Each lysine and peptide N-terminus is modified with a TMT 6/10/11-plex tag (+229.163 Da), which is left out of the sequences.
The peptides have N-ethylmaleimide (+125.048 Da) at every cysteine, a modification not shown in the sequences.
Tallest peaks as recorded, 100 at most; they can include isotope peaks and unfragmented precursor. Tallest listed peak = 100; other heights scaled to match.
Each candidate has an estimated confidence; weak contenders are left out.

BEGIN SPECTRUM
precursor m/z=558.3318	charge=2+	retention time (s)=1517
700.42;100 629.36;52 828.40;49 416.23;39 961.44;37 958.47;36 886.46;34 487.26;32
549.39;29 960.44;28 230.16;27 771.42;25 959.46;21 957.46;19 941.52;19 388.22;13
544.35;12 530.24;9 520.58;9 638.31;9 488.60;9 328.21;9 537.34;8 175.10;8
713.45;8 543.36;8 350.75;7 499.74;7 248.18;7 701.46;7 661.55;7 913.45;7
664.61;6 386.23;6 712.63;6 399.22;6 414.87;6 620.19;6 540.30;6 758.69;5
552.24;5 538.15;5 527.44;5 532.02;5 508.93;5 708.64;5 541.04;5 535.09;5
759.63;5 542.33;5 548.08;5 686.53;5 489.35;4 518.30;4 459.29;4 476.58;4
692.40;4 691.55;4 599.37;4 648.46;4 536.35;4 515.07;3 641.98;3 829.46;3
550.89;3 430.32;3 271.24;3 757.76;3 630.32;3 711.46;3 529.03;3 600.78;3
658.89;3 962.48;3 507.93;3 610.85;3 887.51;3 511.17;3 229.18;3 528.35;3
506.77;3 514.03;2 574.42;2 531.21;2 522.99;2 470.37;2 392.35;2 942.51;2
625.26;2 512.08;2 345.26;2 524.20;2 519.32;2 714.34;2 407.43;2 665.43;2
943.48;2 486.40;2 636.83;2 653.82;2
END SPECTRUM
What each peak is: 175.10: y1 +R, 345.26: y3 +GL, 629.36: y7, 700.42: y8 +A, 771.42: b6, 828.40: b7 +G, 941.52: b8 +L, 328.21: y3-NH3, 399.22: y4-NH3, 388.22: a1, 459.29: a2, 530.24: a3, 416.23: y4 or b1, 487.26: y5 or b2, 549.39: precursor-H2O^2, 630.32: y7 isotope, 701.46: y8 isotope, 829.46: b7 isotope, 942.51: b8 isotope
Interpretation: WAAAAAGLR (near certain, 99%)
Formula: C48[13C]4H83N14[15N]O12
Calculated monoisotopic mass: 1114.6450 Da
Error: +3.6 ppm
Backbone bonds with an ion: 5 of 8
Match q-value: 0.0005
Organism: Mus musculus
Precursor neutral mass: 1114.649 Da

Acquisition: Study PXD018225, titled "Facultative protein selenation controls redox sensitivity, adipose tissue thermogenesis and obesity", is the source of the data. The sample was sourced from Mus musculus. Digestion enzyme: trypsin. Which instrument and fragmentation? LTQ Orbitrap Velos and CID. Fragment tolerance: 0.5 m/z.